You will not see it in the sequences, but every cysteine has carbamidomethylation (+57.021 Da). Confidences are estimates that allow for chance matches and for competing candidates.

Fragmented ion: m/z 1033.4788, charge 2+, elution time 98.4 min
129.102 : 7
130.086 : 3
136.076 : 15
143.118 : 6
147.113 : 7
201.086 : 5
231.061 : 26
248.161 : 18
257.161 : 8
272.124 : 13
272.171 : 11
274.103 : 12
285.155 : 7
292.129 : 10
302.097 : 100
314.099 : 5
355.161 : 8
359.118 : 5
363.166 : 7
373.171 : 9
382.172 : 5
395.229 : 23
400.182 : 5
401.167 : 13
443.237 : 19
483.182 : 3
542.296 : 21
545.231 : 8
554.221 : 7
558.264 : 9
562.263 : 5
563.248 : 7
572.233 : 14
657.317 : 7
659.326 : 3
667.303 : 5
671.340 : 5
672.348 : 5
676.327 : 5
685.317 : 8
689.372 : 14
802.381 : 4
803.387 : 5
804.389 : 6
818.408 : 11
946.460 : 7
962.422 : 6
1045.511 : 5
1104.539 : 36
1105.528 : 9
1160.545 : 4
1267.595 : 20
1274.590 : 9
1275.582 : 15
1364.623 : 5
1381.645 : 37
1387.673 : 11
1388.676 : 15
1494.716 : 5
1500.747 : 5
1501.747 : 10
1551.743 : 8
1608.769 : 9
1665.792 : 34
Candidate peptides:
1) DDAVGGGINYASQEFFFTK	99%
Modifications: none
Molecular formula: C94H132N22O31
Theoretical neutral mass: 2064.9429 Da
Precursor mass error: +0.1 ppm
Share of listed intensity explained: 66%
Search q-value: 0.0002
Identified fragments: y1-H2O at 129.102, y1-NH3 at 130.086, Imm-Y at 136.076, y1 at 147.113, b2 at 231.061, y2 at 248.161, a3 at 274.103, GIN internal at 285.155, b3 at 302.097, a4 at 373.171, y3 at 395.229, b4 at 401.167, y4 at 542.296, b7-H2O at 554.221, b7 at 572.233, a8 at 657.317, b8-H2O at 667.303, b8 at 685.317, y5 at 689.372, y6 at 818.408, y7 at 946.460, b10 at 962.422, y9 at 1104.539, y10 at 1267.595, y11-NH3 at 1364.623, y11 at 1381.645, y12 at 1494.716, y13 at 1551.743, y14 at 1608.769, y15 at 1665.792

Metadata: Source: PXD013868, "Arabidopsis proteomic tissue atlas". Material from Arabidopsis thaliana was analysed. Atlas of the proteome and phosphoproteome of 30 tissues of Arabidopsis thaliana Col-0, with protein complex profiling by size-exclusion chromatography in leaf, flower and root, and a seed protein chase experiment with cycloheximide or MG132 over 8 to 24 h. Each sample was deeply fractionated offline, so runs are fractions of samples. Sample conditions: strain: Columbia-0; genotype: wild type. Proteins were proteolysed with trypsin. Note that the data were acquired on Q Exactive HF with HCD fragmentation.